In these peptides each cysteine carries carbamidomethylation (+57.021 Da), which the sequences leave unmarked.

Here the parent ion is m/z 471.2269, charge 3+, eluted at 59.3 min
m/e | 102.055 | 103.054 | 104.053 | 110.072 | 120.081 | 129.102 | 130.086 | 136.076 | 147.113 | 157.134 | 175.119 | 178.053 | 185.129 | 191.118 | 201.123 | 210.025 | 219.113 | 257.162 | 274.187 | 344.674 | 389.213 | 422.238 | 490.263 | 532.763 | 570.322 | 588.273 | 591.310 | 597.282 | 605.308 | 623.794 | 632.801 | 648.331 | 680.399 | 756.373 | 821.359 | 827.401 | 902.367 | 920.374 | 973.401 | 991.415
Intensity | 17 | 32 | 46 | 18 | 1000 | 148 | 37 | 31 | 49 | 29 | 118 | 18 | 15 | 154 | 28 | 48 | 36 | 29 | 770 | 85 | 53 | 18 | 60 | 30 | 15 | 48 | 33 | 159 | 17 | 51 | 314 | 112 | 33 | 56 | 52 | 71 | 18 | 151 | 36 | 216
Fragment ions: imm. E 102.055; imm. M 104.053; imm. F 120.081; y1 175.119; a2 191.118; b2 219.113; y2-NH3 257.162; y2 274.187; y3 389.213; y4 490.263; y9²⁺ 532.763; y10-H2O²⁺ 588.273; y5 591.310; y10²⁺ 597.282; y11-H2O²⁺ 623.794; y11²⁺ 632.801; y6 648.331; b7 821.359
Putative peptide: FAEREMGTTDVR (0.99)
Monoisotopic mass: 1410.6562 Da | Share of listed intensity explained: 72% | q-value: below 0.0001 | Source protein: Large ribosomal subunit protein eL31 (RpL31, Q9V597) | Location: 49-60 | Protein's organism: Drosophila melanogaster | Precursor neutral mass: 1410.659 Da

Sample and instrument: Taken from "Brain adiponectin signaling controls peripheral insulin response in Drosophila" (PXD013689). Organism(s): Drosophila melanogaster. The sample: material: whole larvae lysate; extract: anti-Myc immunoprecipitation. For digestion, trypsin was used. Tandem mass spectra were obtained on Q Exactive.